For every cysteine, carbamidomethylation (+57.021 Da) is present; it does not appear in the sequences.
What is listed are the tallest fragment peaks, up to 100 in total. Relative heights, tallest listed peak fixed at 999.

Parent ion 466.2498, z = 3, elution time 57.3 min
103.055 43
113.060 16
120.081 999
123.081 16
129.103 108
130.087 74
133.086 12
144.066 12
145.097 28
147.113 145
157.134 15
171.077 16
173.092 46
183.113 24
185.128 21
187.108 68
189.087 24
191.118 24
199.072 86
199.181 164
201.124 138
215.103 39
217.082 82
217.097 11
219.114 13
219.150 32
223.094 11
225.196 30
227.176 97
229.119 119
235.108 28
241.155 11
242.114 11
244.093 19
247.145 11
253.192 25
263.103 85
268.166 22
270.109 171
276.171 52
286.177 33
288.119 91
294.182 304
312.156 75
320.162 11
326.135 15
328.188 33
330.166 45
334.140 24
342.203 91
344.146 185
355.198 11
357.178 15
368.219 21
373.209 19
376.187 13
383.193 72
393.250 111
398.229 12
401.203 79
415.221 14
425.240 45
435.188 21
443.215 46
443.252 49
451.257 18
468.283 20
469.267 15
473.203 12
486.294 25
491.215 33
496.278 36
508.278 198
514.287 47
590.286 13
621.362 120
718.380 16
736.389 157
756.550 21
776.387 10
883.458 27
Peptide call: LLDTAFDLDVFK, high, 99%
Modified residues: none; Molecular formula: C66H101N13O20; Calculated mass: 1395.7286 Da; Intensity explained: 88%; From protein: 2-oxoglutarate dehydrogenase complex component E1 (OGDH, Q02218); Protein positions: 1009-1020; Species: Homo sapiens; Observed mass: 1395.728 Da
Fragment ions: 120.081 (Imm-F), 129.103 (y1-18), 130.087 (y1-17), 145.097 (TA-28 internal), 147.113 (y1), 173.092 (TA internal), 187.108 (DV-28 internal), 189.087 (DT-28 internal), 191.118 (AF-28 internal), 199.072 (DT-18 internal), 199.181 (a2), 201.124 (LD-28 internal), 215.103 (DV internal), 217.082 (DT internal), 219.114 (AF internal), 219.150 (VF-28 internal), 227.176 (b2), 229.119 (LD internal), 235.108 (FD-28 internal), 247.145 (VF internal), 263.103 (FD internal), 270.109 (DTA-18 internal), 276.171 (y2-18), 288.119 (DTA internal), 294.182 (y2), 312.156 (LDT-18 internal), 320.162 (TAF internal), 328.188 (LDV internal), 330.166 (LDT internal), 334.140 (AFD internal), 342.203 (b3), 344.146 (DLD internal), 376.187 (FDL internal), 393.250 (y3), 401.203 (LDTA internal), 425.240 (b4-18), 435.188 (DTAF internal), 443.215 (DLDV internal), 443.252 (b4), 486.294 (a5), 491.215 (FDLD internal), 496.278 (b5-18), 508.278 (y4), 514.287 (b5), 621.362 (y5), 718.380 (y6-18), 736.389 (y6), 776.387 (b7), 883.458 (y7)

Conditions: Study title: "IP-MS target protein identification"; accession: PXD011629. Monoclonal antibodies were used to immunoprecipitate their target proteins from cell culture extracts, maize or zebrafish tissue lysates. The specific bands, identified by comparison with a negative antibody control on SDS-PAGE and Western blot, were excised and analysed by LC-MS/MS to identify the antigen. Sample conditions: material: SDS-PAGE gel band of immunoprecipitate; treatment: immunoprecipitation with monoclonal antibody; extract: antibody pull-down, in-gel digest. The sample was digested using trypsin. These are HCD spectra.